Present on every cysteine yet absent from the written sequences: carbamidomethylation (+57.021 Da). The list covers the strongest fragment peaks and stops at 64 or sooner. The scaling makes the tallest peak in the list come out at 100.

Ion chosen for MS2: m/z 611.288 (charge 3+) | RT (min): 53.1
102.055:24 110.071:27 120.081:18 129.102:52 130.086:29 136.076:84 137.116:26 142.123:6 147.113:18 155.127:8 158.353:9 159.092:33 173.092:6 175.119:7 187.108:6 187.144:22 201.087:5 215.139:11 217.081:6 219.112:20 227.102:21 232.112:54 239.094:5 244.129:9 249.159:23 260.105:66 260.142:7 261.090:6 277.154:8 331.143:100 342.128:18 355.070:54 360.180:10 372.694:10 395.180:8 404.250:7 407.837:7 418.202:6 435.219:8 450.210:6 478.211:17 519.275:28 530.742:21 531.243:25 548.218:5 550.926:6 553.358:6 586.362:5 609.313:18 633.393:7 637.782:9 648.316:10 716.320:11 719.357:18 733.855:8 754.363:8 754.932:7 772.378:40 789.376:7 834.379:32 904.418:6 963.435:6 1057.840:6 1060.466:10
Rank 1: LTWHAYPEDAEN(deam)KEK
P(correct): 0.99
Molecular formula: C82H118N20O28
Protein match: Chromobox protein homolog 5 (CBX5, P45973)
Protein positions: 172-186
Species: Homo sapiens
Observed mass: 1830.842 Da
Order not shown by the fragments: L1-T2, H4-A5, K13-E14
Assigned peaks: y1 (147.113); y3 (404.250); y4 (519.275); y4^2 (260.142); y5 (648.316); y6 (719.357); y6^2 (360.180); y7 (834.379); y8 (963.435); y9 (1060.466); y9^2 (530.742); y12^2 (716.320); b2 (215.139); b5 (609.313); b6 (772.378); b7^2 (435.219); y1-H2O (129.102); y1-NH3 (130.086); b6-H2O (754.363); a2 (187.144); PED internal (342.128); WHA internal (395.180); imm(E) (102.055); imm(H) (110.071); imm(Y) (136.076); imm(W) (159.092); y9^2+i (531.243)

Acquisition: The sample material stems from Homo sapiens. Digestion of the proteins employed trypsin. The spectra were recorded with HCD fragmentation.